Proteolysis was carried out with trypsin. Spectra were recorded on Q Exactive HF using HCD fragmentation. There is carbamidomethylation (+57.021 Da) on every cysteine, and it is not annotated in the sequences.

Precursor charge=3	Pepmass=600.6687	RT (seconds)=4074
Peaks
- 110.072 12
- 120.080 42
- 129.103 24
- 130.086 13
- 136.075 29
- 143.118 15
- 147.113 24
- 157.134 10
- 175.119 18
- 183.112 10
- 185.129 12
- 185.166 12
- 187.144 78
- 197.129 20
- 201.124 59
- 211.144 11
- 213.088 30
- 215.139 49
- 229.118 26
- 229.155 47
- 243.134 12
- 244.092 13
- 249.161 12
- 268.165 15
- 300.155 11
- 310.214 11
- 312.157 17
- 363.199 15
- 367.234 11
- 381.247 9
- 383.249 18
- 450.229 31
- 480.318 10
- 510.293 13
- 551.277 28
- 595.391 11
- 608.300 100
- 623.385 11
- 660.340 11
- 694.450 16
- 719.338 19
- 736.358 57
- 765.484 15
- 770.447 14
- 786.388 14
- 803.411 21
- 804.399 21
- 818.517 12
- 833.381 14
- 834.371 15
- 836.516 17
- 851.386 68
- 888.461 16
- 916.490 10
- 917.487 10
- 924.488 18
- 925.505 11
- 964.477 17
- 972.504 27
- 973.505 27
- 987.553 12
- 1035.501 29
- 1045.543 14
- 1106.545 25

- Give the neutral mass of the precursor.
  1798.984 Da, obtained as 3 × (m/z − 1.00728).

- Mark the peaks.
  175.119: y1 | 363.199: y3 | 450.229: y4 | 551.277: y5 | 608.300: y6 | 736.358: y7 | 851.386: y8 | 964.477: y9 | 1035.501: y10 | 1106.545: y11 | 215.139: b2 | 694.450: b7 | 765.484: b8 | 836.516: b9 | 719.338: y7-17 | 833.381: y8-18 | 197.129: b2-18 | 310.214: b3-18 | 367.234: b4-18 | 818.517: b9-18 | 187.144: a2 | 157.134: int(AI-28) | 185.129: int(AI) | 201.124: int(ID-28) | 211.144: int(PL) | 229.118: int(ID) | 244.092: int(DQ) | 268.165: int(LGP) | 300.155: int(AID) | 381.247: int(LGPL)

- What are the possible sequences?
  ITLGPLVAAIDQGTSSTR
Confidence: 99%
Other candidates: none

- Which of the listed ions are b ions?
  b2, b7, b8 and b9.